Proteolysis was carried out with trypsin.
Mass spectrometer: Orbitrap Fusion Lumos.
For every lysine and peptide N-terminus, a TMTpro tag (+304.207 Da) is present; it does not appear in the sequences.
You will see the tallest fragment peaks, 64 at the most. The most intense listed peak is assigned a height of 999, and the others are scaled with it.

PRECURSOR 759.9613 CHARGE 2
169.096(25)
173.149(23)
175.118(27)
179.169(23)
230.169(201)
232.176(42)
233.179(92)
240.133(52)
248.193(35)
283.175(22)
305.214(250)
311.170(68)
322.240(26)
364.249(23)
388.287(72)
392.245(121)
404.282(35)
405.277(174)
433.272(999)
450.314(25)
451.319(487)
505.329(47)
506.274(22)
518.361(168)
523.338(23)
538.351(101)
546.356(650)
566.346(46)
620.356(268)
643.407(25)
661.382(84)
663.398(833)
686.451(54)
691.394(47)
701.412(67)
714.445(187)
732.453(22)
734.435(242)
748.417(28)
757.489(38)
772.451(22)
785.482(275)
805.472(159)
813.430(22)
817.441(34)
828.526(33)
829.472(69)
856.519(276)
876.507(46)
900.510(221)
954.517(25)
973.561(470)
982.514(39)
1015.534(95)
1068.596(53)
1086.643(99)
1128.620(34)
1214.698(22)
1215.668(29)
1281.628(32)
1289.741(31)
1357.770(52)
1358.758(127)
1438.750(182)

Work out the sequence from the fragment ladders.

A precursor at m/z 759.9613 with charge 2+ means a neutral mass of 1517.908 Da.

y ions: C-terminus first, starting mass water plus a proton (19.018):
y1 451.319: +432.301 = K(+304.21)
y2 566.346: +115.027 = D
y3 663.398: +97.052 = P
y4 734.435: +71.037 = A
y5 805.472: +71.037 = A
y6 876.507: +71.035 = A
y7 973.561: +97.054 = P
y8 1086.643: +113.082 = L/I
Subtracting the last y ion from MH+: 432.27 = Q with the terminal +304.21

b ions, from the N-terminus, starting at a proton (1.007):
b1 433.272: +432.265 = Q with the terminal +304.21
b2 546.356: +113.084 = L/I
b3 643.407: +97.051 = P
b4 714.445: +71.038 = A
b5 785.482: +71.037 = A
b6 856.519: +71.037 = A
b8 1068.596: +212.077 = perhaps D + P (order unknown)
From the last b ion to the whole peptide (MH+, less water): 432.31 = K(+304.21)

Record: peptide QLPAAAPDK, matched; mass 1517.906 Da, calculated. The mass differences alone cannot distinguish L from I.

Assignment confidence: 0.99
Fragment annotation:
- b1, 433.272
- y3, 663.398
- b2, 546.356
- y1, 451.319
- y7, 973.561
- b6, 856.519
- b5, 785.482
- tag ion, 305.214
- y4, 734.435
- b4, 714.445
- a1, 405.277
- a2, 518.361
- y5, 805.472
- y8, 1086.643
- internal PAAA, 311.170
- a4, 686.451
- b8, 1068.596
- internal PAA, 240.133
- y2, 566.346
- y6, 876.507
- a5, 757.489
- a6, 828.526
- b3, 643.407
- internal PA, 169.096